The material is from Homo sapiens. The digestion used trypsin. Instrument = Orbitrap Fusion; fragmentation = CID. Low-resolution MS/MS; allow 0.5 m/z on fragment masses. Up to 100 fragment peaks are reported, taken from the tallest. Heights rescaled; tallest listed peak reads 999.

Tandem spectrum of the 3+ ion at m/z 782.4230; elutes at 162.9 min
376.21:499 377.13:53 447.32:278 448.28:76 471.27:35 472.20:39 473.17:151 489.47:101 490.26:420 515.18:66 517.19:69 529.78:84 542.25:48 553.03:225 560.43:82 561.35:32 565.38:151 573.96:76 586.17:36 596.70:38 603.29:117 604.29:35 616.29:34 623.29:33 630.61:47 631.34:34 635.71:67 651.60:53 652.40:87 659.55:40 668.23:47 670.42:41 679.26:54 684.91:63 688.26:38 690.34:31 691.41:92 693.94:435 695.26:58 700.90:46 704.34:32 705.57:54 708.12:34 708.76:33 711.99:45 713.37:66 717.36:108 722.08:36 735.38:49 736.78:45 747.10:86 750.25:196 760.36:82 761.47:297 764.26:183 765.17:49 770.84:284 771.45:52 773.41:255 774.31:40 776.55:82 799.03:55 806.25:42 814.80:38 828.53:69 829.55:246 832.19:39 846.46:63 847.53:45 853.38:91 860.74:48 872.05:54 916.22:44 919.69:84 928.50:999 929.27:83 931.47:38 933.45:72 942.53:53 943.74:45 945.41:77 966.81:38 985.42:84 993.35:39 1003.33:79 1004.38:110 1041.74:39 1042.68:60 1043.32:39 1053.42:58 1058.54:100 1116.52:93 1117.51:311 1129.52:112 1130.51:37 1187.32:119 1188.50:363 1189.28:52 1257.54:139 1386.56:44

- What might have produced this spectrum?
  (tmt)-TDQEELLAQELENLNK(tmt) (near certain)

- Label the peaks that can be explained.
  376.21 is y1, 377.13 is y1 iso1, 472.20 is y2-H2O, 473.17 is y2-NH3 or b6(2+), 490.26 is y2, 529.78 is b7(2+), 565.38 is b8(2+), 603.29 is y3, 604.29 is y3 iso1, 693.94 is b10(2+), 700.90 is y10(2+), 717.36 is y4, 750.25 is b11(2+), 776.55 is precursor-H2O(3+), 846.46 is y5, 919.69 is b14-H2O(2+), 928.50 is b14(2+), 945.41 is b6, 985.42 is b15(2+), 1058.54 is b7, 1129.52 is b8, 1130.51 is b8 iso1, 1257.54 is b9, 1386.56 is b10

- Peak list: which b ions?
  b6, b7, b8, b9, b10, b11, b14 and b15.